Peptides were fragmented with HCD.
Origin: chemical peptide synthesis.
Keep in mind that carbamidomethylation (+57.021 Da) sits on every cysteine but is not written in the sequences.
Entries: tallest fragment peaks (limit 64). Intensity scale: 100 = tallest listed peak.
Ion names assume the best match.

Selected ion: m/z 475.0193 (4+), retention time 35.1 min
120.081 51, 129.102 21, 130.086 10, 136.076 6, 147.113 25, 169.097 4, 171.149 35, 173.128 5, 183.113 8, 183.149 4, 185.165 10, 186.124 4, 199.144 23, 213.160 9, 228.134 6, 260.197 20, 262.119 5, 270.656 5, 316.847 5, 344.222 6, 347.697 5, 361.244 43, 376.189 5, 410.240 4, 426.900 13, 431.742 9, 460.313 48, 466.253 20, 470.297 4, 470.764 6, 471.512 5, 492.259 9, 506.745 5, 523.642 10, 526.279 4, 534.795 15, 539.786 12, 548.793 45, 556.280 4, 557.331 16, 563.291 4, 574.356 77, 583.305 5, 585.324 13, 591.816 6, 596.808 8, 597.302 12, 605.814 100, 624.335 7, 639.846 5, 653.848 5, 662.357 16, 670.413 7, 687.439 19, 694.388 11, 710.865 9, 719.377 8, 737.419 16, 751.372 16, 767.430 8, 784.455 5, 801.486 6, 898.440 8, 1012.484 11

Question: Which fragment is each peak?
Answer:
147.113  y1
260.197  y2
361.244  y3
460.313  y4
574.356  y5
687.439  y6
344.222  y6^2
801.486  y7
199.144  b2
694.388  b6
347.697  b6^2
431.742  b8^2
548.793  b10^2
605.814  b11^2
662.357  b12^2
719.377  b13^2
129.102  y1-H2O
130.086  y1-NH3
557.331  y5-NH3
670.413  y6-NH3
784.455  y7-NH3
466.253  b9-H2O^2
539.786  b10-H2O^2
596.808  b11-H2O^2
597.302  b11-NH3^2
653.848  b12-NH3^2
710.865  b13-NH3^2
171.149  a2
470.764  prec-NH3^4
169.097  internal-PA
228.134  internal-NL
262.119  internal-FN
120.081  Imm-F

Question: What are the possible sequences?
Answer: VVKTHEPASFNLNVTLK
How sure: high

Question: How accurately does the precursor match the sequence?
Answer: Calculated m/z 475.0190 implies an error of +0.6 ppm.